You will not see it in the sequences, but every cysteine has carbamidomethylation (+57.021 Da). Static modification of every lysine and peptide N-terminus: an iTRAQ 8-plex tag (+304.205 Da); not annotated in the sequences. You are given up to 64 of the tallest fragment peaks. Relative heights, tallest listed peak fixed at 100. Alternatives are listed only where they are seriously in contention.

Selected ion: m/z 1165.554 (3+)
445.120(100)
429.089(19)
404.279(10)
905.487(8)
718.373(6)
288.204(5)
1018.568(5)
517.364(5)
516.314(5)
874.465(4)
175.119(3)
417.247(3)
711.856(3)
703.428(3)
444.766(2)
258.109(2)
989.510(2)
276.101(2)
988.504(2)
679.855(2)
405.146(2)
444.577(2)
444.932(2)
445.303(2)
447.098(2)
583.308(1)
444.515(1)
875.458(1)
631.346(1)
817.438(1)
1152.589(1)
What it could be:
1) VIGESDIM(+15.99)QEFLSESDENYNGVSDVELR (0.99)
Theoretical neutral mass: 3493.6349 Da | Intensity explained: 33% | Bonds covered: 14 of 27 | Source protein: Sorting nexin-27 (Snx27, Q8K4V4)
Peak assignments: 175.119 is y1 +R, 288.204 is y2 +L, 417.247 is y3 +E, 516.314 is y4 +V, 631.346 is y5 +D, 718.373 is y6 +S, 817.438 is y7 +V, 874.465 is y8 +G, 988.504 is y9 +N, 404.279 is b1 +V, 517.364 is b2 +I, 703.428 is b4 +GE, 905.487 is b6 +SD, 1018.568 is b7 +I, 405.146 is M(+15.99)QE internal, 875.458 is y8 isotope, 989.510 is y9 isotope

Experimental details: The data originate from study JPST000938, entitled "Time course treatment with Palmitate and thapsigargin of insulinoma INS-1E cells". Material from Rattus rattus was analysed. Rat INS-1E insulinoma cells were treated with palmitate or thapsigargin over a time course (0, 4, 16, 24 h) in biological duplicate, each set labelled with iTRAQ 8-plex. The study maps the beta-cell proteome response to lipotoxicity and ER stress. Proteolytic enzyme: trypsin. For these measurements the instrument was LTQ Orbitrap Velos and fragmentation was done by HCD.